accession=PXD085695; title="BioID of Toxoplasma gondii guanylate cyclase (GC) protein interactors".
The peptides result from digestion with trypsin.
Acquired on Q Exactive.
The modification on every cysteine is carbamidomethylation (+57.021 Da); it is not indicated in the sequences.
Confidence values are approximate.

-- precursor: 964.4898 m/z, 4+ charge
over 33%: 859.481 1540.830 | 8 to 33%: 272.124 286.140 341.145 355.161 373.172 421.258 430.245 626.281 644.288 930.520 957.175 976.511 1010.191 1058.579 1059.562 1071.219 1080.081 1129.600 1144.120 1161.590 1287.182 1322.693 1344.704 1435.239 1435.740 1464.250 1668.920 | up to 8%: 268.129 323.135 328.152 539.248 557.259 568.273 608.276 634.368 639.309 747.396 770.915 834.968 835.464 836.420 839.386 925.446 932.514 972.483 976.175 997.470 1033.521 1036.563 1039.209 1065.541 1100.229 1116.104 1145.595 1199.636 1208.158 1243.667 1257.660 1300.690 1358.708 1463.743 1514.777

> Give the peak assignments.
{"859.48": "y7", "1540.83": "y14", "930.52": "y8", "286.14": "b3", "373.17": "b4", "1071.22": "y33^3", "1058.58": "y9", "1129.60": "y10", "1144.12": "y22^2", "1435.74": "y29^2 13C", "430.25": "y7^2", "644.29": "b7", "1344.70": "y12", "1464.25": "y30^2 13C", "272.12": "SPS internal", "1161.59": "y36^3", "1080.08": "y20^2", "976.51": "y30^3 13C", "626.28": "b7-H2O", "421.26": "y3", "1322.69": "y26^2", "1287.18": "y25^2", "355.16": "b4-H2O", "1435.24": "y29^2", "957.18": "y29^3", "1668.92": "y15", "1036.56": "y19^2", "1243.67": "y24^2", "1199.64": "y23-NH3^2", "557.26": "b6", "539.25": "b6-H2O", "835.46": "y15^2 13C", "1208.16": "y23^2", "268.13": "b3-H2O", "1463.74": "y30^2", "634.37": "y5", "834.97": "y15^2", "1100.23": "y34^3", "1257.66": "y11", "770.92": "y14^2", "976.18": "y30^3"}

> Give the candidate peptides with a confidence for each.
GEVSPSSPSTGPGAASAQGASSTSKKPVSQAQAPQNVFVR
Confidence in the match: near certain, 99%

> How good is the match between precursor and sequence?
The theoretical m/z is 964.4871, which gives an error of +2.8 ppm.

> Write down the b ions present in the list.
b3, b4, b6 and b7.

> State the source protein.
Acetyl-CoA carboxylase ACC1 (TGVEG_221320, B9QH60), residues 1533 to 1572 (other genes whose proteins hold it: 1).